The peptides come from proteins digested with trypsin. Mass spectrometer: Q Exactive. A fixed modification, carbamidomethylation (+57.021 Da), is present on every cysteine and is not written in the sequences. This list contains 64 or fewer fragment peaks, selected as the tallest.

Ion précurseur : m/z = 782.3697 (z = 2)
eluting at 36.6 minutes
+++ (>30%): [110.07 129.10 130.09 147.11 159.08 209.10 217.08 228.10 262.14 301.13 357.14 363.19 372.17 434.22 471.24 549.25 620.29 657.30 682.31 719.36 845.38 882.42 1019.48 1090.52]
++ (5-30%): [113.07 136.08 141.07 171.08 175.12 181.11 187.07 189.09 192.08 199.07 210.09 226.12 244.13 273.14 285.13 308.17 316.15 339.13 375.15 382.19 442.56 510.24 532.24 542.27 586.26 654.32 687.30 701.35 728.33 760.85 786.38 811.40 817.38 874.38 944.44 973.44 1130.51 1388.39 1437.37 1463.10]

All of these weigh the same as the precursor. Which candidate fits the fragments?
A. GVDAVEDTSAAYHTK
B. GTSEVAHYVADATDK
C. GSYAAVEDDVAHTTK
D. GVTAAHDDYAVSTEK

B
How many b and y ions does each candidate match? 2 for A, 17 for B, 1 for C and 1 for D.

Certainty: 0.99
Peaks accounted for:
| m/z | ion |
|---|---|
| 147.11 | y1 |
| 262.14 | y2 |
| 363.19 | y3 |
| 434.22 | y4 |
| 549.25 | y5 |
| 620.29 | y6 |
| 719.36 | y7 |
| 882.42 | y8 |
| 1019.48 | y9 |
| 510.24 | y9 2+ |
| 1090.52 | y10 |
| 159.08 | b2 |
| 375.15 | b4 |
| 682.31 | b7 |
| 845.38 | b8 |
| 944.44 | b9 |
| 1130.51 | b11 |
| 129.10 | y1-H2O |
| 130.09 | y1-NH3 |
| 244.13 | y2-H2O |
| 701.35 | y7-H2O |
| 141.07 | b2-H2O |
| 228.10 | b3-H2O |
| 357.14 | b4-H2O |
| 654.32 | a7 |
| 171.08 | int TS-H2O |
| 181.11 | int AH-CO |
| 187.07 | int AD |
| 189.09 | int TS |
| 199.07 | int SE-H2O |
| 209.10 | int AH |
| 217.08 | int SE |
| 273.14 | int HY-CO |
| 301.13 | int HY |
| 308.17 | int VAH |
| 316.15 | int SEV |
| 372.17 | int AHY |
| 471.24 | int VAHY |
| 110.07 | immonium H |
| 136.08 | immonium Y |